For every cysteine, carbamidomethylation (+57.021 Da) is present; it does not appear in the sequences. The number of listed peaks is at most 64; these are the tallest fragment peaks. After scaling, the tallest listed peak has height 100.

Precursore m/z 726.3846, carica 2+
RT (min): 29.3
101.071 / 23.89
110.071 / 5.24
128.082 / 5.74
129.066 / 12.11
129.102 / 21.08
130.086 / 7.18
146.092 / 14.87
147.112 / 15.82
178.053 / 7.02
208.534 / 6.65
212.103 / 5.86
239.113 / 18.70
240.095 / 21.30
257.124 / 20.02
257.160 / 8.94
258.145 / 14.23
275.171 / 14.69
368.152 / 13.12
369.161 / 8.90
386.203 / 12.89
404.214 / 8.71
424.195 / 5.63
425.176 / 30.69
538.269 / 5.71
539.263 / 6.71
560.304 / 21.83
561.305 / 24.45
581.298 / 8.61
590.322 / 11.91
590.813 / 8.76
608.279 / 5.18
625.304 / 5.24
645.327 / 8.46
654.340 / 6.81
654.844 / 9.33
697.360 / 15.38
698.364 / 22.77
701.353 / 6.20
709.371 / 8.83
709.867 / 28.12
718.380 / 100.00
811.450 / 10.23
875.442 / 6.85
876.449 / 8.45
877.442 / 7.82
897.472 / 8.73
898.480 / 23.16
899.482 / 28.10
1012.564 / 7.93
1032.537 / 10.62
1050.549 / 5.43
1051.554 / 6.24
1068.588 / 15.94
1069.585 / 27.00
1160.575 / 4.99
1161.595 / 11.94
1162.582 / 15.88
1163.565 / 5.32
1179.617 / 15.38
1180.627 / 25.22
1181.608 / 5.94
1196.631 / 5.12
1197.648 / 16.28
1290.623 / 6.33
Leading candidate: QQQGLSLHGVEQK
How sure: 99%
Modifications: none; Elemental formula: C61H102N20O21; Monoisotopic mass: 1450.7528 Da; Error: +1.2 ppm; Protein match: XRE family transcriptional regulator (RAM_13950, A0A9R0U857)
Assigned peaks:
101.071	a1
110.071	immonium H
129.102	y1-18
130.086	y1-17
147.112	y1
239.113	b2-18
240.095	b2-17
257.124	b2
257.160	y2-18
258.145	y2-17
275.171	y2
368.152	b3-17
386.203	y3-18
404.214	y3
424.195	b4-18
425.176	b4-17
560.304	y5
697.360	y6
875.442	b8-17
897.472	y8
1050.549	y10-17
1051.554	y10-17 M+1
1160.575	b11-17

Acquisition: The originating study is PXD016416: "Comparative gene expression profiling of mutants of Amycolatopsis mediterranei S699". The sample derives from Amycolatopsis mediterranei S699. Sample details: material: cells. enzyme=trypsin. Spectrometer: Q Exactive.